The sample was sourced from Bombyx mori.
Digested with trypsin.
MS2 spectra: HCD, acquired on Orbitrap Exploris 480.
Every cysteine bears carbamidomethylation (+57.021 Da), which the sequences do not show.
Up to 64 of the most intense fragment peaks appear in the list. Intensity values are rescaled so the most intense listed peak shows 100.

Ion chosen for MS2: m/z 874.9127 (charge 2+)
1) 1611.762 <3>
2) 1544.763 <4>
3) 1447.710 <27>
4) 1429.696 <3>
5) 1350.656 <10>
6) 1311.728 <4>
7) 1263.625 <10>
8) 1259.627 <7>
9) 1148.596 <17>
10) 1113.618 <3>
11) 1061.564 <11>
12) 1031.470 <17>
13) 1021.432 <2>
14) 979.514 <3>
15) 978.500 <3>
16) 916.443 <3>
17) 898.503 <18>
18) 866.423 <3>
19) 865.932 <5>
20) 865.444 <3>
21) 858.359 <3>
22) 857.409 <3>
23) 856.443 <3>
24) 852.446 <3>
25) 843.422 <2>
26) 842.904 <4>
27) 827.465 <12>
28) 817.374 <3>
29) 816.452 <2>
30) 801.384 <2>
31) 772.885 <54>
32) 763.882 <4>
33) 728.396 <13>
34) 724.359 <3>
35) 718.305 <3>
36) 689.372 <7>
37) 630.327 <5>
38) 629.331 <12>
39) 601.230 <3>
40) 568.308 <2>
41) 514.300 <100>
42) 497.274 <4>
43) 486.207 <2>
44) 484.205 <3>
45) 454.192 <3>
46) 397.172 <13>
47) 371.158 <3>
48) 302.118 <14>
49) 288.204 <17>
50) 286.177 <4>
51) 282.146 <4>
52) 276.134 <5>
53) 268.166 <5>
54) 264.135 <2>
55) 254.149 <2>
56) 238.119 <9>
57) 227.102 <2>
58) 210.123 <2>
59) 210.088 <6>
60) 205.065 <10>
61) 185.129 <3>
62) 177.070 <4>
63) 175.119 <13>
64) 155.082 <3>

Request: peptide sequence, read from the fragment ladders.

The precursor is at m/z 874.9127, its charge is 2+, and its neutral mass is 1747.811 Da.

The y series is read from the C-terminus and starts from water plus a proton (19.018):
y1 175.119: +156.101 = R
y2 288.204: +113.085 = L/I
y4 514.300: +226.096 = a gap, perhaps E + P
y5 629.331: +115.031 = D
y6 728.396: +99.065 = V
y7 827.465: +99.069 = V
y8 898.503: +71.038 = A
y9 1061.564: +163.061 = Y
y10 1148.596: +87.032 = S
y11 1263.625: +115.029 = D
y12 1350.656: +87.031 = S
y13 1447.710: +97.054 = P
y14 1544.763: +97.053 = P
Final y -> MH+: 204.06 = a gap, perhaps G + M(+15.99)

b series, reading in from the N-terminus, initial value a proton (1.007):
b2 205.065: +204.058 = a gap, perhaps G + M(+15.99)
b3 302.118: +97.053 = P
b5 486.207: +184.089 = a gap, perhaps P + S
b6 601.230: +115.023 = D
b 1021.432: +420.202 = a gap, left open

Partial sequence: [204.058 Da]PPSDSYAVVD[226.096 Da]LR. Leu and Ile weigh the same, so both are written L.

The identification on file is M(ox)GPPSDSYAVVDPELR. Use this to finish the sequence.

204.058: M(ox)G, 204.057 by calculation
226.096: PE, 226.095 by calculation
Whole peptide: calculated 1747.809 Da, measured 1747.811.

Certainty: 0.99
What each peak is: 155.08 GP internal, 175.12 y1, 177.07 a2, 205.07 b2, 227.10 PE internal, 238.12 b3-CH4SO, 264.14 PPS-H2O internal, 282.15 PPS internal, 288.20 y2, 302.12 b3, 397.17 PPSD internal, 484.21 PPSDS internal, 486.21 b5, 497.27 y4-NH3, 514.30 y4, 601.23 b6, 629.33 y5, 724.36 y13++, 728.40 y6, 763.88 y14-H2O++, 772.89 y14++, 827.47 y7, 858.36 b9-CH4SO, 898.50 y8, 1021.43 b10, 1061.56 y9, 1148.60 y10, 1263.63 y11, 1350.66 y12, 1429.70 y13-H2O, 1447.71 y13, 1544.76 y14